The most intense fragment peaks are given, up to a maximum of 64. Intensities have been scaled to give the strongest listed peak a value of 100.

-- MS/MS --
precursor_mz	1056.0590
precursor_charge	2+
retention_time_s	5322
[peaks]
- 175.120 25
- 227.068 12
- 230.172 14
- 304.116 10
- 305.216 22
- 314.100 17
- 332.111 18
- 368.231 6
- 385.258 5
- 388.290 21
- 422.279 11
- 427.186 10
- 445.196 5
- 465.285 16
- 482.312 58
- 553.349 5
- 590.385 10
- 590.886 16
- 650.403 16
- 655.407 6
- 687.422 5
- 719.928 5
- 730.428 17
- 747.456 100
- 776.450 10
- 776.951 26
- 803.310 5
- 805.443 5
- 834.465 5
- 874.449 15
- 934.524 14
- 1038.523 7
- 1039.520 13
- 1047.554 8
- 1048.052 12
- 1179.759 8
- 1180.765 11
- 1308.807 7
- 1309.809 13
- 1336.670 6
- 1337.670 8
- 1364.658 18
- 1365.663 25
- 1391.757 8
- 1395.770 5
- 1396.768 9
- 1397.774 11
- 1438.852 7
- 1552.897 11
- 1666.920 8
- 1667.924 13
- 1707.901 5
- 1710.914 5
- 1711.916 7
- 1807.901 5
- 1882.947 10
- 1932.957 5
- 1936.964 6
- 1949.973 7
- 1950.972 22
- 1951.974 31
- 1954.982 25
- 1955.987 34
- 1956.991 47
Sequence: [+42.0106]-SDSLDNEEK[+304.2071]PPAPPLR 99%
Modifications: acetylation on the N-terminus and a TMTpro tag on K9 | Formula: C85[13C]7H148N22[15N]2O32 | Taxon: Mus musculus | Measured neutral mass: 2110.103 Da | Order not fixed by the main ion series: S1-S3, N6-E7, P14-L15
Ion assignments:
- 175.120: y1
- 227.068: b2-H2O
- 304.116: a3
- 305.216: whole tag
- 314.100: b3-H2O
- 332.111: b3
- 368.231: y3-NH3
- 385.258: y3
- 427.186: b4-H2O
- 445.196: b4
- 465.285: y4-NH3
- 482.312: y4
- 553.349: y5
- 590.385: y8++
- 650.403: y6
- 730.428: y7-NH3
- 747.456: y7
- 776.450: y11++
- 803.310: b7
- 805.443: int. NEEK[+304.2071]
- 1179.759: y8
- 1180.765: y8 iso1
- 1308.807: y9
- 1336.670: a9
- 1337.670: a9 iso1
- 1364.658: b9
- 1365.663: b9 iso1
- 1666.920: y12
- 1667.924: y12 iso1

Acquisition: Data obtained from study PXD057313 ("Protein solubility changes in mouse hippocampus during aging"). The origin of the sample is Mus musculus. The sample: run type: fraction series; material: hippocampus; fraction: 20. Enzymatic digestion was performed using trypsin. The mass spectrometer used was Orbitrap Exploris 480, with HCD as the fragmentation method.